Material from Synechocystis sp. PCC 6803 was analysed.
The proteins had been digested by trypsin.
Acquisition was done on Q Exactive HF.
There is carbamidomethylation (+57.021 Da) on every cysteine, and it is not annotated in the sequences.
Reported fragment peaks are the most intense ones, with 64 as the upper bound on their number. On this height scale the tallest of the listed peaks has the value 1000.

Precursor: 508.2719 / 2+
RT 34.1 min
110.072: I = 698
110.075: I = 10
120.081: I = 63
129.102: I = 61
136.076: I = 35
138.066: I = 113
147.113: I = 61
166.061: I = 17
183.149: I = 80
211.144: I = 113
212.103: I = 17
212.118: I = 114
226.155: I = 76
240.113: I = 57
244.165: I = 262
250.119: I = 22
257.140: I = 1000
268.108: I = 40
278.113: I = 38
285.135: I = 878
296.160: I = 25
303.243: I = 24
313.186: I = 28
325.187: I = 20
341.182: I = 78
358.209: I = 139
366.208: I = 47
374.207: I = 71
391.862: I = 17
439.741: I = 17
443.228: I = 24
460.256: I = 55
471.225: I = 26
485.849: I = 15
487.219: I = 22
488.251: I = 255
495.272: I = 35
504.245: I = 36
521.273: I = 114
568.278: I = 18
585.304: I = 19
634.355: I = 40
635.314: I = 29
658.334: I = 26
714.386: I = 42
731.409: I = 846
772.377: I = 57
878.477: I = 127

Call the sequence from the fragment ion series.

In neutral form, the 2+ precursor at m/z 508.2719 has a mass of 1014.529 Da.

Reading the y ions from the C-terminus, with water plus a proton (19.018) as the start:
y1 147.113: +128.095 = K
y2 244.165: +97.052 = P
y3 358.209: +114.044 = N
y4 521.273: +163.064 = Y
y5 634.355: +113.082 = L/I
y6 731.409: +97.054 = P
y7 878.477: +147.068 = F
Intact peptide (MH+) less the final y ion: 137.06 = H

b-ion series, N-terminus onward, starting at 1.007 (a proton):
b2 285.135: +284.128 = maybe F + H; order not shown
b4 495.272: +210.137 = maybe L/I + P; order not shown
b5 658.334: +163.062 = Y
b6 772.377: +114.043 = N
Going from the last b ion to the whole peptide (MH+ minus water): 225.15 = maybe K + P; order not shown

The match is the peptide HFPLYNPK. Its calculated mass is 1014.529 Da. Note that the steps do not separate L from I.

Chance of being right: 99%
Annotated peaks:
110.072 → imm H
120.081 → imm F
129.102 → y1-H2O
136.076 → imm Y
147.113 → y1
183.149 → int PL-CO
211.144 → int PL
212.103 → int NP
226.155 → y2-H2O
244.165 → y2
250.119 → int YN-CO
257.140 → a2
278.113 → int YN
285.135 → b2
341.182 → y3-NH3
358.209 → y3
366.208 → y6++
374.207 → int PLY
439.741 → y7++
488.251 → int PLYN
495.272 → b4
504.245 → y4-NH3
521.273 → y4
585.304 → int PLYNP
634.355 → y5
658.334 → b5
714.386 → y6-NH3
731.409 → y6
772.377 → b6
878.477 → y7